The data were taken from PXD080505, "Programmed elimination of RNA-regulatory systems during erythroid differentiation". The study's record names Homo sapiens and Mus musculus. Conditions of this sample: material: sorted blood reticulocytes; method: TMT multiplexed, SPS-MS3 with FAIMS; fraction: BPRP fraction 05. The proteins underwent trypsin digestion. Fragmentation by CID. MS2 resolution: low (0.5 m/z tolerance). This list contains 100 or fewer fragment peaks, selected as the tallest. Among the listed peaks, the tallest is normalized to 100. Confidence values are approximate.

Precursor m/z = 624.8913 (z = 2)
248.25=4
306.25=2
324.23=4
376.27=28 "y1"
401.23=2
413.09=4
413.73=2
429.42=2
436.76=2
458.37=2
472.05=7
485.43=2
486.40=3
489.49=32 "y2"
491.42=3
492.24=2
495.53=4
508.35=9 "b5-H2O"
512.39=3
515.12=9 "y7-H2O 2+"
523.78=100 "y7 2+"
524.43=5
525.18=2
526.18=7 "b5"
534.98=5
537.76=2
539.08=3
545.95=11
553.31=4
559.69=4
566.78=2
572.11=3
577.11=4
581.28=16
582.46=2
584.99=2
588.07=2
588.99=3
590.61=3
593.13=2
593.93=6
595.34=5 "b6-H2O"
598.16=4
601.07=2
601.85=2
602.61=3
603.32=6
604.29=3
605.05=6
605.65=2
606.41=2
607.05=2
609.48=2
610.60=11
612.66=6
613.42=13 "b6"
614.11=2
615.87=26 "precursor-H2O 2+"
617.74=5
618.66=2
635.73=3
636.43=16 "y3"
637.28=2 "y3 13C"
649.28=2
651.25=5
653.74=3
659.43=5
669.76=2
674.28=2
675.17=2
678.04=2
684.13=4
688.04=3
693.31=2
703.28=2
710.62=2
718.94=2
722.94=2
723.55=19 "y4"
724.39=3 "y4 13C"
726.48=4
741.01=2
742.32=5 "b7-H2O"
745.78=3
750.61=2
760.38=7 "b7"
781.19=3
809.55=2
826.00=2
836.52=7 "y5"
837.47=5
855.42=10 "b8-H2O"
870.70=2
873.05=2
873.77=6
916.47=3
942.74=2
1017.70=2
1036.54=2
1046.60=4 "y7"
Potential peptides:
1. TTPLLSFLK[TMT6plex] 99%
Molecular formula: C57[13C]4H102N11[15N]O15 | Error: -0.9 ppm | Share of listed intensity explained: 53% | Backbone bonds with an ion: 6 of 8 | Observed mass: 1247.768 Da